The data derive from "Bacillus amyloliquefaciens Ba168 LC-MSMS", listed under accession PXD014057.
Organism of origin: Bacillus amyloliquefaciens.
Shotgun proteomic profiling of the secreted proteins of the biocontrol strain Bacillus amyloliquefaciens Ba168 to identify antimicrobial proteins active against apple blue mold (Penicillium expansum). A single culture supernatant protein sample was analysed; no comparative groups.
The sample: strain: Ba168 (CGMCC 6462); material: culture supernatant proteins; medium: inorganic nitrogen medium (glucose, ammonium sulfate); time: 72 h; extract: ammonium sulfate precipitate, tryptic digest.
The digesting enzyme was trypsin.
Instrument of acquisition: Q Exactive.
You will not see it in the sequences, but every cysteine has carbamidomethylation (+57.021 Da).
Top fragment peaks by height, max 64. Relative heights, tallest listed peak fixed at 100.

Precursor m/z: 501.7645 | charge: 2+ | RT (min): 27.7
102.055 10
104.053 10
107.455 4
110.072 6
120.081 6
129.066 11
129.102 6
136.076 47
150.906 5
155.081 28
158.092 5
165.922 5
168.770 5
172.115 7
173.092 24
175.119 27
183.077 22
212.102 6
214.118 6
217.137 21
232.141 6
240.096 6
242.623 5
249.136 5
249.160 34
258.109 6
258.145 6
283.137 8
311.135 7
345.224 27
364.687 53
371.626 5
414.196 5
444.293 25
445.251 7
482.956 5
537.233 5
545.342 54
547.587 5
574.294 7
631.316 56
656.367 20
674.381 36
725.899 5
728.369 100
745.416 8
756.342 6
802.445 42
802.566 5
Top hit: EAGAETVGLR [99%]
PTMs: none
Explained intensity: 40%
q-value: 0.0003
Neutral mass: 1001.514 Da
Residues whose order the peaks leave open: E1-A2, G8-L9
Peak identities:
m/z 175.119: y1
m/z 345.224: y3
m/z 444.293: y4
m/z 545.342: y5
m/z 674.381: y6
m/z 745.416: y7
m/z 802.445: y8
m/z 258.109: b3
m/z 158.092: y1-17
m/z 656.367: y6-18
m/z 183.077: b2-18
m/z 240.096: b3-18
m/z 311.135: b4-18
m/z 102.055: a1
m/z 173.092: a2
m/z 258.145: internal TVG